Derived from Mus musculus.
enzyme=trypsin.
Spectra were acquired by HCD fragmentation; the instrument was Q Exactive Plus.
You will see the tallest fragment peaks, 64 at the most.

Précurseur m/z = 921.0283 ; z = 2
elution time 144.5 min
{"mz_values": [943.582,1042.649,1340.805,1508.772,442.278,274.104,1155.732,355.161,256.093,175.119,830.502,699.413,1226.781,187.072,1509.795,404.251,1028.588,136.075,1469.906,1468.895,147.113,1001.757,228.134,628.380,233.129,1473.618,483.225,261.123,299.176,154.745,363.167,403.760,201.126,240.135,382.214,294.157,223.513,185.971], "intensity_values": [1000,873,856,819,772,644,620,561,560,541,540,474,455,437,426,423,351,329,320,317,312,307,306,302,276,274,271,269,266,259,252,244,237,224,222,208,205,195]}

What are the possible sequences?
GESVQNALVLAELLSAVK, confident

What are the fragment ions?
943.582 = y9 | 1042.649 = y10 | 1340.805 = y13 | 274.104 = b3 | 1155.732 = y11 | 355.161 = b4-H2O | 256.093 = b3-H2O | 830.502 = y8 | 1226.781 = y12 | 187.072 = b2 | 404.251 = y4 | 1469.906 = y14 13C | 1468.895 = y14 | 147.113 = y1 | 228.134 = internal VQ | 483.225 = b5-H2O | 201.126 = internal LS

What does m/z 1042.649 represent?
The annotation at m/z 1042.649 is y10, which stands for the last 10 residues (VLAELLSAVK), charge 1+.

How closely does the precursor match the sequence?
From the calculated m/z, 921.0226, an error of +6.2 ppm follows.